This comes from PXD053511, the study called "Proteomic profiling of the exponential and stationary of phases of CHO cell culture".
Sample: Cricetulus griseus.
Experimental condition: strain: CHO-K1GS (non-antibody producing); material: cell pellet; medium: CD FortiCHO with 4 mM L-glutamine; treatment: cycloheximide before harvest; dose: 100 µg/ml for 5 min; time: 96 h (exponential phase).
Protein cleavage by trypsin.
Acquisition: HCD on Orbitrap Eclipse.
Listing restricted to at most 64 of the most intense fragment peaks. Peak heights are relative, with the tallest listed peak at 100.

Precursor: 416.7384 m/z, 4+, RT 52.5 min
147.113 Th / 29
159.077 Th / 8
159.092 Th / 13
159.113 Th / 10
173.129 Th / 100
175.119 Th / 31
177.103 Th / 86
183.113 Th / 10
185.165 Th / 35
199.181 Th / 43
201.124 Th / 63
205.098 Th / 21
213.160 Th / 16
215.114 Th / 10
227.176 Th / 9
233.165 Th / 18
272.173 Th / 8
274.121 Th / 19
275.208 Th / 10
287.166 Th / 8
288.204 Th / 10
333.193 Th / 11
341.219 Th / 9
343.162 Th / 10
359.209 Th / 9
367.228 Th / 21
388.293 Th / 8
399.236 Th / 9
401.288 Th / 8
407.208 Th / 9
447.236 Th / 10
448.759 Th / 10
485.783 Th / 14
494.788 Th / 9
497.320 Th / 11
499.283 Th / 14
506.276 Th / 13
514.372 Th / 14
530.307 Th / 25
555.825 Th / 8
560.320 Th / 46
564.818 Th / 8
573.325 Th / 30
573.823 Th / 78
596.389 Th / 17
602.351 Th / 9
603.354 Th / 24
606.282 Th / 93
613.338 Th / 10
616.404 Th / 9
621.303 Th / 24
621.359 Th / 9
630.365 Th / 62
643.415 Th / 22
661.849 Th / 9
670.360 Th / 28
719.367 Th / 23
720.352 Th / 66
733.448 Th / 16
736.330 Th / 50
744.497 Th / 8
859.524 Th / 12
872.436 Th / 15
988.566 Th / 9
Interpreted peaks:
147.113 y1
275.208 y2
388.293 y3
616.404 y5
744.497 y6
859.524 y7
988.566 y8
494.788 y8^2+
530.307 y9^2+
573.823 y10^2+
630.365 y11^2+
205.098 b2
485.783 y8-18^2+
564.818 y10-18^2+
621.359 y11-18^2+
274.121 b3-18
177.103 a2
Proposed peptide: GFSLLSAEDKEVLKK (almost certain)
Calculated mass: 1662.9192 Da
Bond coverage: 11 of 14
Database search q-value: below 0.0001
Measured neutral mass: 1662.924 Da
Residues the ladder does not order: G1-F2, S3-L4, E11-V12
Probably mixed in: LVINDLTYHVRPPK [z=4] - b2 213.160, y3 341.219, y4 497.320, y5 596.389, y6 733.448